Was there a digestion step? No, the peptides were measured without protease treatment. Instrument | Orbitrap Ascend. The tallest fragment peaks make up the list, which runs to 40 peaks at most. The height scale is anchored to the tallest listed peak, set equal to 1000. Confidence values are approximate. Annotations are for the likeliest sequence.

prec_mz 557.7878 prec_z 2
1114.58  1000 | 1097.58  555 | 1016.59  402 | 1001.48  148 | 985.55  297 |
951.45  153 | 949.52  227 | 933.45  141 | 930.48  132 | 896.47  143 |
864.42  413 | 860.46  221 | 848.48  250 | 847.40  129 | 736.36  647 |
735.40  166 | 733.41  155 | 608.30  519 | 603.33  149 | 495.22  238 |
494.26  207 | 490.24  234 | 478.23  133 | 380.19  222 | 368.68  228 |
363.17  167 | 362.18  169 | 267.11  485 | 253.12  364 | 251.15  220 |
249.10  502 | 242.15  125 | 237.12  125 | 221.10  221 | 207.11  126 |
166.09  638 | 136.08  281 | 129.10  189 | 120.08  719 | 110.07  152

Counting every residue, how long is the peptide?
9 amino acid residues.

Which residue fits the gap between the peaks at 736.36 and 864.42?
The peaks are 128.06 apart, matching glutamine (Q) with residue mass 128.06.

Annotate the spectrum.
ion	m/z
y1+	166.09
y2+	253.12
y4+	494.26
y5+	608.30
y6+	736.36
y7+	864.42
y8+	1001.48
b2+	251.15
y7-NH3+	847.40
b3-NH3+	362.18
b4-NH3+	490.24
imm(H)	110.07
imm(F)	120.08

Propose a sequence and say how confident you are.
#1 LHQQNQLSF, probability 99%
Likely also present: EHLQIKEAF, charge 2, m/z 557.80; its peaks: y2+ 237.12, b2+ 267.11, b3+ 380.19, y6+ 735.40, y7+ 848.48, b8+ 949.52, y8+ 985.55